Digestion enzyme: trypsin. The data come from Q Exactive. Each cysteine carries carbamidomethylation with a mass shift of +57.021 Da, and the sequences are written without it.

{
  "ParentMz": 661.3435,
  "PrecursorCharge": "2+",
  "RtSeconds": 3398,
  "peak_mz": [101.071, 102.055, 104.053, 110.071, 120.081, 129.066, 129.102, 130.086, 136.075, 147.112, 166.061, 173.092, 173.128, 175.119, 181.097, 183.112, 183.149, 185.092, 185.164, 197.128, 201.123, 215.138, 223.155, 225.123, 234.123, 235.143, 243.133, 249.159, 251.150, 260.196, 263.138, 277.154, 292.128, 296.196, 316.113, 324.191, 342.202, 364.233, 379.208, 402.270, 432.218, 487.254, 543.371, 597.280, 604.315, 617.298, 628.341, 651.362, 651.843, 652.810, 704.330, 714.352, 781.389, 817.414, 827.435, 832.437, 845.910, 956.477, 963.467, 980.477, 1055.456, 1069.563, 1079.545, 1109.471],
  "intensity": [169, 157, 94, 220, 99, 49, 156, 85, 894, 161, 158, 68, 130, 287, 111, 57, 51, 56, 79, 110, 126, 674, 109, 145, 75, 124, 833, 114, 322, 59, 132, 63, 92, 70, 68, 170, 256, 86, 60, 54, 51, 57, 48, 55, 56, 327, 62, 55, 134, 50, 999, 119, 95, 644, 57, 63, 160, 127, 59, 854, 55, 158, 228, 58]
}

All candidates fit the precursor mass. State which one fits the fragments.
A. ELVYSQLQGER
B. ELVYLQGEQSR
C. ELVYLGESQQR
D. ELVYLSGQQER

D, that is, ELVYLSGQQER. A count of matched b and y ions gives 6 for A, 7 for B, 7 for C and 9 for D.

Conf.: 99%
Fragment assignments:
- 101.07: immonium Q
- 102.06: a(1)
- 136.08: immonium Y
- 173.13: internal LS-CO
- 175.12: y(1)
- 183.11: internal LS-H2O
- 201.12: internal LS
- 215.14: a(2)
- 225.12: b(2)-H2O
- 235.14: internal VY-CO
- 243.13: b(2)
- 249.16: internal YL-CO
- 263.14: internal VY
- 277.15: internal YL
- 324.19: b(3)-H2O
- 342.20: b(3)
- 432.22: y(3)
- 487.25: b(4)-H2O
- 617.30: y(5)
- 704.33: y(6)
- 817.41: y(7)
- 980.48: y(8)
- 1079.55: y(9)